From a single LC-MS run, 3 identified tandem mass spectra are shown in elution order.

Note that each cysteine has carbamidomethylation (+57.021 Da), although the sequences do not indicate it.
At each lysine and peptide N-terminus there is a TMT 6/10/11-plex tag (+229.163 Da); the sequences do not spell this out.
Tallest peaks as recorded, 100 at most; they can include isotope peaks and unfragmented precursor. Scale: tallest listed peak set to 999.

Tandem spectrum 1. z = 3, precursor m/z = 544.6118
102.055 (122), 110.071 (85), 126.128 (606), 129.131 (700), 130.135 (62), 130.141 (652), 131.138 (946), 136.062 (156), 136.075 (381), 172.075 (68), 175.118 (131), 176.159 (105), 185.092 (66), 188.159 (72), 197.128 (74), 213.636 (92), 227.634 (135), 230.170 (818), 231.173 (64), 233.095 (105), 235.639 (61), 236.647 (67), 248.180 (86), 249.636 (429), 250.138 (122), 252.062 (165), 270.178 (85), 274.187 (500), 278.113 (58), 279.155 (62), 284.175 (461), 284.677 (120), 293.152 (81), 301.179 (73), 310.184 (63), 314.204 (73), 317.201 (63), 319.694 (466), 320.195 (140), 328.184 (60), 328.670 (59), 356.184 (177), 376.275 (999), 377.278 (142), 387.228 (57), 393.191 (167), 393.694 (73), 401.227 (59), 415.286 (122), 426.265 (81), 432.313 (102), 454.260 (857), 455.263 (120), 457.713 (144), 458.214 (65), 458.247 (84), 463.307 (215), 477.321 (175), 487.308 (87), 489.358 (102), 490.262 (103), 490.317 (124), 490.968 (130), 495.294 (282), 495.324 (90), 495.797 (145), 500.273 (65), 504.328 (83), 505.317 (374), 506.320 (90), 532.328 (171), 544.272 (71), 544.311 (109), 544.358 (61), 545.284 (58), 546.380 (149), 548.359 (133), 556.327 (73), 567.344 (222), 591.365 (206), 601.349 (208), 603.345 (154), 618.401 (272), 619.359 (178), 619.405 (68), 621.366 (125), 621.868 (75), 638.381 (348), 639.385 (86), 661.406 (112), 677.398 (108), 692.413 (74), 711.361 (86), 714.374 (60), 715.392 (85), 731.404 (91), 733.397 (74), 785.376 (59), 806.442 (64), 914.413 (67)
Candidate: SHLAYNSS[Phospho]SK [high, 90%]; SHLAYNS[Phospho]SSK [very low, 10%]
Localization is not certain.
Modifications: phosphorylation on S8
Intensity explained: 53%
Backbone bonds with an ion: 8 of 9
Peaks accounted for for the first candidate:
110.07 → immonium H
126.13 → reporter ion
129.13 → reporter ion
130.14 → reporter ion
130.14 → reporter ion
131.14 → reporter ion
136.08 → immonium Y
227.63 → b2++
230.17 → whole tag
231.17 → whole tag 13C
284.18 → b3++
284.68 → b3++ 13C
310.18 → y4-H3PO4++
317.20 → b1+
319.69 → b4++
320.20 → b4++ 13C
376.28 → y1+
377.28 → y1+ 13C
401.23 → b5++
426.27 → a2+
454.26 → b2+
455.26 → b2+ 13C
458.25 → b6++
463.31 → y2+
532.33 → y3-H3PO4+
567.34 → b3+
619.36 → y4-H3PO4+
638.38 → b4+
639.39 → b4+ 13C
733.40 → y5-H3PO4+

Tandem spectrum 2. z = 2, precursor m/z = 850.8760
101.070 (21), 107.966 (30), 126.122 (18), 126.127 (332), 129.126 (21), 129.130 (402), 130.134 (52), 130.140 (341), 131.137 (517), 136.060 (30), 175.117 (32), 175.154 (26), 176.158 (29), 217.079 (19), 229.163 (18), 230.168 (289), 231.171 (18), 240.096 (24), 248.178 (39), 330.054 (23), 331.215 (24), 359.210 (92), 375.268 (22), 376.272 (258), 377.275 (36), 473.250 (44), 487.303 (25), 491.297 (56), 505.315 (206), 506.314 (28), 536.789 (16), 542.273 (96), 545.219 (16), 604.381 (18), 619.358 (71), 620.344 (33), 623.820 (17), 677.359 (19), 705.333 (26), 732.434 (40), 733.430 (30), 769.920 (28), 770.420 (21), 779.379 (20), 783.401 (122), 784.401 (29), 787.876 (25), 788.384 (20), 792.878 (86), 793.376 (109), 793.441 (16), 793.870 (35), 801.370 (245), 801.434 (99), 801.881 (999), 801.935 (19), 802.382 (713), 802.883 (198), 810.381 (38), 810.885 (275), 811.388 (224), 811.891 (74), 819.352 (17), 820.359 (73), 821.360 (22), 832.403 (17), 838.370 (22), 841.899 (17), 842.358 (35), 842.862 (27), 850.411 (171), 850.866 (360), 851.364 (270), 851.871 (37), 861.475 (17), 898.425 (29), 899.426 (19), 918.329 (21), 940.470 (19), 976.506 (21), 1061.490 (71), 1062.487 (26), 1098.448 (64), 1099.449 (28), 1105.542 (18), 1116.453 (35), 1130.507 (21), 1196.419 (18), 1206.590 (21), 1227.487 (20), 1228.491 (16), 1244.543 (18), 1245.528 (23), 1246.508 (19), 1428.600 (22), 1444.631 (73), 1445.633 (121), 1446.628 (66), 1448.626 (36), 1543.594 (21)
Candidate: ENS[Phospho]YDYDEK [very high, 99%]
Modifications: phosphorylation on S3
Intensity explained: 69%
Backbone bonds with an ion: 8 of 8
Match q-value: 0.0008
Peaks accounted for:
126.12 → reporter ion
126.13 → reporter ion
129.13 → reporter ion
129.13 → reporter ion
130.13 → reporter ion
130.14 → reporter ion
131.14 → reporter ion
230.17 → whole tag
231.17 → whole tag 13C
331.22 → a1+
359.21 → b1+
376.27 → y1+
377.28 → y1+ 13C
473.25 → b2+
487.30 → y2-H2O+
505.32 → y2+
506.31 → y2+ 13C
542.27 → b3-H3PO4+
620.34 → y3+
705.33 → b4-H3PO4+
783.40 → y4+
784.40 → y4+ 13C
801.88 → precursor-H3PO4++
802.38 → precursor-H3PO4++ 13C
802.88 → precursor-H3PO4++ 13C2
820.36 → b5-H3PO4+
821.36 → b5-H3PO4+ 13C
842.36 → precursor-NH3++
842.86 → precursor-NH3++ 13C
850.87 → precursor++
851.36 → precursor++ 13C
851.87 → precursor++ 13C2
898.43 → y5+
899.43 → y5+ 13C
918.33 → b5+
1061.49 → y6+
1062.49 → y6+ 13C
1098.45 → b7-H3PO4+
1099.45 → b7-H3PO4+ 13C
1130.51 → y7-H3PO4+
1196.42 → b7+
1227.49 → b8-H3PO4+
1228.49 → b8-H3PO4+ 13C
1244.54 → y8-H3PO4+

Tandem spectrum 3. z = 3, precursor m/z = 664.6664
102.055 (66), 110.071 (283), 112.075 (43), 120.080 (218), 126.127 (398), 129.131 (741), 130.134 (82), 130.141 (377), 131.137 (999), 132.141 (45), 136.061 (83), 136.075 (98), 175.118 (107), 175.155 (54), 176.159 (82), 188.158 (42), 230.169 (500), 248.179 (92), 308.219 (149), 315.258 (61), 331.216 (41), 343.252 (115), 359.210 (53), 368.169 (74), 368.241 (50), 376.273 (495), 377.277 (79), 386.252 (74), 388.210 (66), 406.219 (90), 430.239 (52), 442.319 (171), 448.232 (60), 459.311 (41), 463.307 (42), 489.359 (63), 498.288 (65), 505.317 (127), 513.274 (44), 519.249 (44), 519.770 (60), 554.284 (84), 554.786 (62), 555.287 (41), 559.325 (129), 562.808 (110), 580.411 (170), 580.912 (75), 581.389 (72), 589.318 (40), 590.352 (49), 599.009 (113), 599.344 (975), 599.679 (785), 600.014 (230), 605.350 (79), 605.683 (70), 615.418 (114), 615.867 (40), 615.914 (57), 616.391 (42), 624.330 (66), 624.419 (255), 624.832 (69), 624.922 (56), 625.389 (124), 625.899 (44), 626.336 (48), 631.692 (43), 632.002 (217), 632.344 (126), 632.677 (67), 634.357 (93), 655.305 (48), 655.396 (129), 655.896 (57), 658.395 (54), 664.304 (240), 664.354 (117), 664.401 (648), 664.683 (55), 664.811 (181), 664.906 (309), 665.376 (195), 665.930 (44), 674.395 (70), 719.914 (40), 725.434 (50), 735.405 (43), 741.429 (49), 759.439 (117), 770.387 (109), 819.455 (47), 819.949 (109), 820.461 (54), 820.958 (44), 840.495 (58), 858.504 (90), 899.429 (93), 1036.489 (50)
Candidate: ITDVTVHEAWT[Phospho]GPTR [very high, 99%]
Modifications: phosphorylation on T11
Intensity explained: 36%
Backbone bonds with an ion: 9 of 14
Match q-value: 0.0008
Peaks accounted for:
102.06 → immonium E
110.07 → immonium H
126.13 → reporter ion
129.13 → reporter ion
130.13 → reporter ion
130.14 → reporter ion
131.14 → reporter ion
132.14 → reporter ion 13C
175.12 → y1+
230.17 → whole tag
315.26 → a1+
343.25 → b1+
430.24 → y4+
498.29 → b7++
513.27 → y5-H3PO4+
559.33 → b3+
562.81 → b8++
589.32 → b9-H2O++
632.00 → precursor-H3PO4+++
658.40 → b4+
741.43 → b5-H2O+
759.44 → b5+
770.39 → y7-H3PO4+
840.50 → b6-H2O+
858.50 → b6+
899.43 → y8-H3PO4+
1036.49 → y9-H3PO4+

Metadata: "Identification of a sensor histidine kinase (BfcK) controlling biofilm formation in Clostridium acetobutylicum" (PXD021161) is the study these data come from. Sample origin: Clostridium acetobutylicum. Phosphoproteomic comparison of Clostridium acetobutylicum strains, including a histidine kinase (bfcK) disruptant that loses biofilm formation, grown in P2 medium. Cells were sampled at 12 h (exponential) and 36 h (solventogenesis) and analysed by TMT-labelled proteomics and phosphoproteomics. Cells ground in liquid nitrogen, lysed in urea, trypsin digested, TMT labelled, high-pH reverse-phase fractionation, IMAC phosphopeptide enrichment, LC-MS/MS on Q Exactive. Proteins were subjected to digestion with trypsin. Spectra from Q Exactive, fragmentation method HCD.